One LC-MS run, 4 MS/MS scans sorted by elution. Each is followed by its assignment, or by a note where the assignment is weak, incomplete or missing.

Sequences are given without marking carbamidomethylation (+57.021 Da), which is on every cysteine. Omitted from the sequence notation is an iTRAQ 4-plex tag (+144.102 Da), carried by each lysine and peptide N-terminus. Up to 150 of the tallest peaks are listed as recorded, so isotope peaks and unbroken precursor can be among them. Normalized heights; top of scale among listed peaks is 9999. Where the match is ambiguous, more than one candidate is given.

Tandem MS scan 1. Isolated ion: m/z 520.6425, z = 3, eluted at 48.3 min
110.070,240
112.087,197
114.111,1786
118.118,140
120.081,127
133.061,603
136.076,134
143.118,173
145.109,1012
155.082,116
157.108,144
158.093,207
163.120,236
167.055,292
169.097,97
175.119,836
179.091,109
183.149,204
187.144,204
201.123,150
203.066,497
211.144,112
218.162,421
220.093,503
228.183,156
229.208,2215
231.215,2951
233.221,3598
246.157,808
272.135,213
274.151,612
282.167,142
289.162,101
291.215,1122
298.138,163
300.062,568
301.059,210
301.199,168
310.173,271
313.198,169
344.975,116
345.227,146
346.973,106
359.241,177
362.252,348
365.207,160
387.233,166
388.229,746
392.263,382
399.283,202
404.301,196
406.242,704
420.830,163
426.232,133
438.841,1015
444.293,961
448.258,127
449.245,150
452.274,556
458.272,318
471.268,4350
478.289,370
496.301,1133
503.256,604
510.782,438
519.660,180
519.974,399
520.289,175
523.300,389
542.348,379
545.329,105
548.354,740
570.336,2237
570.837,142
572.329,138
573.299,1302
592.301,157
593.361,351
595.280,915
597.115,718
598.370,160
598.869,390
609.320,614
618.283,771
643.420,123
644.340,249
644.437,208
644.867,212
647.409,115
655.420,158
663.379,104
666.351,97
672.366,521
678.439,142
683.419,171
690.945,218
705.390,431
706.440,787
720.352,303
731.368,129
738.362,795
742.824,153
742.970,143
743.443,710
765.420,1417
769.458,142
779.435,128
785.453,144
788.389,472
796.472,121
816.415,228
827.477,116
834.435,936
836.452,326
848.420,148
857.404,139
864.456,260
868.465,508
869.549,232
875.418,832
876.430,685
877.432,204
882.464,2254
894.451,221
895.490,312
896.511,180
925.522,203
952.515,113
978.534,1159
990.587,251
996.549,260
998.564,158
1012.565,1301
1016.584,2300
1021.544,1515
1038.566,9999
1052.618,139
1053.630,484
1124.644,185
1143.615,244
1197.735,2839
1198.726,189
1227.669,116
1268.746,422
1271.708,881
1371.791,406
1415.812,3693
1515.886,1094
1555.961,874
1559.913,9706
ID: FKTPLDGVTK with a sodium ion in place of a proton (+21.982 Da) (unlocalised) (40%)
Fragment assignments:
1559.913  parent
114.111  tag reporter
1012.565  b6
978.534  y8-H2O
291.215  y1
145.109  tag ion
548.354  y4
1268.746  y9
392.263  y2
996.549  y8
448.258  y7^2
120.081  F immonium
647.409  b3-H2O

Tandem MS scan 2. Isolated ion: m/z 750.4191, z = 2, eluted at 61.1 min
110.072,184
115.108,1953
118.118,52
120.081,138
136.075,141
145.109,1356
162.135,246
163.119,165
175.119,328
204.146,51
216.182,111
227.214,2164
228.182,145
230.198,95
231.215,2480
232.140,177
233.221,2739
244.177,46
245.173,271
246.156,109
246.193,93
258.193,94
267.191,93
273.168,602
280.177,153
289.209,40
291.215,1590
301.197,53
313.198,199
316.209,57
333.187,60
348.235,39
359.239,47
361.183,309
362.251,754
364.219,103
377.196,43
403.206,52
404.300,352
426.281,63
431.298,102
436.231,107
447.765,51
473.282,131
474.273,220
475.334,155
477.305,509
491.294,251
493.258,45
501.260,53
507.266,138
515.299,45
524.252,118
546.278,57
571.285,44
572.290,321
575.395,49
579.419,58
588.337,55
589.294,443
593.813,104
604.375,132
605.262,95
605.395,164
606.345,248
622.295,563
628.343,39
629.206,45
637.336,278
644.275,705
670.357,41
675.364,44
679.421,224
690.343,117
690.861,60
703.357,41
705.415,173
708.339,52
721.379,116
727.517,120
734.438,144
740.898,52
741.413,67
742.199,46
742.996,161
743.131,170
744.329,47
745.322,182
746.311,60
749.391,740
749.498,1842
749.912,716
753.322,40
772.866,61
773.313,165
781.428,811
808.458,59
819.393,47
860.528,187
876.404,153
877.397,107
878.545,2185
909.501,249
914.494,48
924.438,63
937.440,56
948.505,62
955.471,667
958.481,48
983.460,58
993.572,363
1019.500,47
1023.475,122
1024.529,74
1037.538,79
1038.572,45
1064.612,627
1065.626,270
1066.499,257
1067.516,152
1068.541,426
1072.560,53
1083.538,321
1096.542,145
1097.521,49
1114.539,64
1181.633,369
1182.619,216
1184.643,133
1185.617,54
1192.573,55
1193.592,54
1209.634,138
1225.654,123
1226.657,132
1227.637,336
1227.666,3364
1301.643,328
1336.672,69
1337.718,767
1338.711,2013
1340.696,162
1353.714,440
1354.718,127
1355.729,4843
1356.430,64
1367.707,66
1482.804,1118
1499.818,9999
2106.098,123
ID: QYADEPLLLK, carrying a sodium ion in place of a proton (+21.982 Da) at an undetermined site (90%)
Fragment assignments:
1227.666  y9
878.545  y6
115.108  tag reporter
291.215  y1
145.109  tag ion
1064.612  y8
273.168  b1
622.295  b4
1068.541  a8
1181.633  a9
993.572  y7
404.300  y2
245.173  a1
860.528  y6-H2O
745.322  a5
773.313  b5
1096.542  b8
136.075  Y immonium
1209.634  b9
507.266  b3
727.517  y5
436.231  b2
605.262  b4-NH3
741.413  parent-H2O^2
983.460  b7

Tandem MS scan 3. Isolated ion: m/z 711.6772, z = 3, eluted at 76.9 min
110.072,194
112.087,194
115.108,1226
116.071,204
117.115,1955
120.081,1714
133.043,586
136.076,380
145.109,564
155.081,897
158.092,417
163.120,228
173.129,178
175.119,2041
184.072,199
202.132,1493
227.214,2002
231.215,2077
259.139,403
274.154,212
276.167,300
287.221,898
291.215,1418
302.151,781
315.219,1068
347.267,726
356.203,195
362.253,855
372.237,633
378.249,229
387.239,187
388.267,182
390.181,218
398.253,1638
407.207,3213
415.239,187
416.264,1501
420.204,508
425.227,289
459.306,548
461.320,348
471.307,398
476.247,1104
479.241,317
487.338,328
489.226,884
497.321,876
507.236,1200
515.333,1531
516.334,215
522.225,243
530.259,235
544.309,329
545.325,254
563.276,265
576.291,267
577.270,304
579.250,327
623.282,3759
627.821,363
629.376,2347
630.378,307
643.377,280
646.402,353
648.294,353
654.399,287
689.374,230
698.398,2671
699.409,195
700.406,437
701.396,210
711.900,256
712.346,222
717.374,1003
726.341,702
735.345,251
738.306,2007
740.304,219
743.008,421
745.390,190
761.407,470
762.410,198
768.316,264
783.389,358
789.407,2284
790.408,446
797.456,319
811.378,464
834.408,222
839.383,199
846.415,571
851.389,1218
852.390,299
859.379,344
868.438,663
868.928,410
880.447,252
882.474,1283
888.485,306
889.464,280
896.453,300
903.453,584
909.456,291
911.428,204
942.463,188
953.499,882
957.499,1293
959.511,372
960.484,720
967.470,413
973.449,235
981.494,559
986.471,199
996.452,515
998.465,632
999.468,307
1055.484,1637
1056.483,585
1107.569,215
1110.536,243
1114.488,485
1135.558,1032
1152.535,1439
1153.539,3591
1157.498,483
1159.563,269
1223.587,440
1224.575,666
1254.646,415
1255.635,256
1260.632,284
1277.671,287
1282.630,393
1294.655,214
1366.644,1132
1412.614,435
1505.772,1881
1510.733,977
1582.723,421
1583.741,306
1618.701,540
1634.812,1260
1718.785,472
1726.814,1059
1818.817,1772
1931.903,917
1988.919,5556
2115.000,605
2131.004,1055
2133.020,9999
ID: not identified

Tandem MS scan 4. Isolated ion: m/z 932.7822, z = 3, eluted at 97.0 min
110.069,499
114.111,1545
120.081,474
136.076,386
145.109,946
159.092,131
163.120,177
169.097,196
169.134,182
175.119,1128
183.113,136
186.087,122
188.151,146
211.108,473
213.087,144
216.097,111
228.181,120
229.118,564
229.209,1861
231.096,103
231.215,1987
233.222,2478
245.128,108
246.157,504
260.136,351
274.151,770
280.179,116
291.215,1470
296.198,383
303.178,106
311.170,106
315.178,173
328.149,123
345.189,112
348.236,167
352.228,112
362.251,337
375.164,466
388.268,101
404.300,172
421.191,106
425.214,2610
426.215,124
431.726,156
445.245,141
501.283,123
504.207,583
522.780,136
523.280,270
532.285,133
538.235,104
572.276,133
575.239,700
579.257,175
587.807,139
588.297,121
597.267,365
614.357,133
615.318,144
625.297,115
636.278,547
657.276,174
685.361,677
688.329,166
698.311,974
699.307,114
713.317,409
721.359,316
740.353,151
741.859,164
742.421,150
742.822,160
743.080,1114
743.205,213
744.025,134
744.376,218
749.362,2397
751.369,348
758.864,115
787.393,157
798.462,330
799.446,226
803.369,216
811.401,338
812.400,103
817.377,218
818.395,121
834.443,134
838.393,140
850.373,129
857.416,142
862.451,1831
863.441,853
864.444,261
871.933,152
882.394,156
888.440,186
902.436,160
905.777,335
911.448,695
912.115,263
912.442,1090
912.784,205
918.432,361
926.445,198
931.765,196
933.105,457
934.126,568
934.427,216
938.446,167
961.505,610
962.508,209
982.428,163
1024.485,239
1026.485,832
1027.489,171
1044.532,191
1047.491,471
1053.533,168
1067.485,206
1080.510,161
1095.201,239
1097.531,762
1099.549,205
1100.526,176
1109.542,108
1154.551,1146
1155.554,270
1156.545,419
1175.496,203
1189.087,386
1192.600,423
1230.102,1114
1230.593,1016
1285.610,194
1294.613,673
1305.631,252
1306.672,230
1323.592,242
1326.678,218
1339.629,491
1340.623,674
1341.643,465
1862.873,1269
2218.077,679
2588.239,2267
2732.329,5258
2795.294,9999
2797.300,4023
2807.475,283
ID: EM(+15.99)GTGLLVTELMGQGANTITGDYSR with a sodium ion in place of a proton (+21.982 Da); the site is not settled (90%)
Fragment assignments:
425.214  y3
749.362  b6
862.451  b7
114.111  tag reporter
1154.551  y11
175.119  y1
912.442  y8
698.311  y6
145.109  tag ion
1026.485  y9
274.151  b1
1097.531  y10
911.448  parent-CH4SO^3
2218.077  y21
685.361  b6-CH4SO
1340.623  y13 iso1
961.505  b8
636.278  b5
246.157  a1
1339.629  y13
136.076  Y immonium
597.267  y5
918.432  y17^2
811.401  y7
1155.554  y11 iso1
1024.485  y19^2
1326.678  b11
962.508  b8 iso1
1044.532  b9-H2O
1100.526  y21-H2O^2
579.257  b4
1027.489  y9 iso1
1080.510  y10-NH3
572.276  b5-CH4SO
426.215  y3 iso1
216.097  int(GTG)
245.128  y2-NH3
1109.542  y21^2
421.191  b2
812.400  y7 iso1

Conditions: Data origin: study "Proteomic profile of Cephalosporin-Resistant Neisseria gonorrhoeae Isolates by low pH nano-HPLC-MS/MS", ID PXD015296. The sample originates from Neisseria gonorrhoeae. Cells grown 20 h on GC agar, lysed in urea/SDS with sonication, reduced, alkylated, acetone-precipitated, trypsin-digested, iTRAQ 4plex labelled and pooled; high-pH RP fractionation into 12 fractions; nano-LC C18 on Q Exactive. Conditions of this sample: material: cells; medium: GC agar; time: 20 h growth; extract: whole-cell lysate, tryptic peptides; itraq channels: reference strain ATCC 49226 (114) and three cephalosporin-resistant clinical isolates (115, 116, 117). Digestion of the proteins employed trypsin. Source instrument: Q Exactive.